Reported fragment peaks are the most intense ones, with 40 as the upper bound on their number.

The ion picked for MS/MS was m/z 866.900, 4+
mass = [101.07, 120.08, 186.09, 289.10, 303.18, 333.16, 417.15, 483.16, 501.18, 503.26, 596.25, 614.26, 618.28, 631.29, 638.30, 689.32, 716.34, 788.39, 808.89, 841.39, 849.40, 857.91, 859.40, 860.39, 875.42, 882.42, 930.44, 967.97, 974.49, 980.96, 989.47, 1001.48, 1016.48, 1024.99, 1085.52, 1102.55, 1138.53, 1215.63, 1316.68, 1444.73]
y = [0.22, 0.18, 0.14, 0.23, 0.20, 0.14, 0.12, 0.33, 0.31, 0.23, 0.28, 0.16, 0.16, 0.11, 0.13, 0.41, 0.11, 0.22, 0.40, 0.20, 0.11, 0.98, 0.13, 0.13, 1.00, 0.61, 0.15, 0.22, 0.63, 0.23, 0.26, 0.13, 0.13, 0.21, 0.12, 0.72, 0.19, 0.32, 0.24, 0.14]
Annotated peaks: 101.07: Q immonium; 120.08: F immonium; 303.18: y3; 333.16: b3; 638.30: y13++; 716.34: y15++; 808.89: y17++; 841.39: y9-H2O; 859.40: y9; 860.39: b9; 882.42: y18++; 930.44: y10; 980.96: y20-NH3++; 989.47: y20++; 1001.48: y11; 1016.48: y21-NH3++; 1024.99: y21++; 1138.53: y12
Peptide matches: {"FGQGVDNAAGQAGNEAGR(cit)FGQGVHHAAGQAGNEAGR": 0.40, "FGQGVDNAAGQAGNEAGRFGQ(deam)GVHHAAGQAGNEAGR": 0.40}
Observed mass: 3463.571 Da

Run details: The sample derives from Homo sapiens. The sample: material: saliva; clinical group: healthy; fraction: 5. Protease used: trypsin. Fragmented using HCD.